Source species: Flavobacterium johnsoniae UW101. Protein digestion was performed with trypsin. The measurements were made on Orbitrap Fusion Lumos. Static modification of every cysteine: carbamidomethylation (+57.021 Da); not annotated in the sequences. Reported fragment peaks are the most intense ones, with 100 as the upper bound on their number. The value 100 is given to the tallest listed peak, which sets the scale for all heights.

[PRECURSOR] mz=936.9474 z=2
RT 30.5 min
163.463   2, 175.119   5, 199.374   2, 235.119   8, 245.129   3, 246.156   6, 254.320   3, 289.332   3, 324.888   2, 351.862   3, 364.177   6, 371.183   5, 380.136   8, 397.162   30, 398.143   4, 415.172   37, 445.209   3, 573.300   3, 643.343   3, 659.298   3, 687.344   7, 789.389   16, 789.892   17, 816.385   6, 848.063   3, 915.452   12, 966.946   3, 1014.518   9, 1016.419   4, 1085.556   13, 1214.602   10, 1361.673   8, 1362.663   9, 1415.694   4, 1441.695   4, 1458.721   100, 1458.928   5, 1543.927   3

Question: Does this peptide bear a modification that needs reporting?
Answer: None to report.

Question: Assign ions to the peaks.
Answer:
175.119: y1
246.156: y2
573.300: y5
687.344: y6
816.385: y7
915.452: y8
1014.518: y9
1085.556: y10
1214.602: y11
1361.673: y12
1458.721: y13
415.172: b3
659.298: b5
1441.695: y13-NH3
789.389: y14-H2O²⁺
397.162: b3-H2O
398.143: b3-NH3
235.119: int(HP)
245.129: int(PF)
445.209: int(PFEA)
643.343: int(PFEAVV)
789.892: y14-H2O²⁺+i

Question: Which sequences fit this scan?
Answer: NYHPFEAVVENTPEAR
Assignment confidence: 99%
Close rivals: nothing close

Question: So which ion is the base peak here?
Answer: That peak, m/z 1458.721, is y13: the last 13 residues (PFEAVVENTPEAR), charge 1+.

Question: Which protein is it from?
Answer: Uncharacterized protein (Fjoh_2059, A5FI83), residues 1255 to 1270.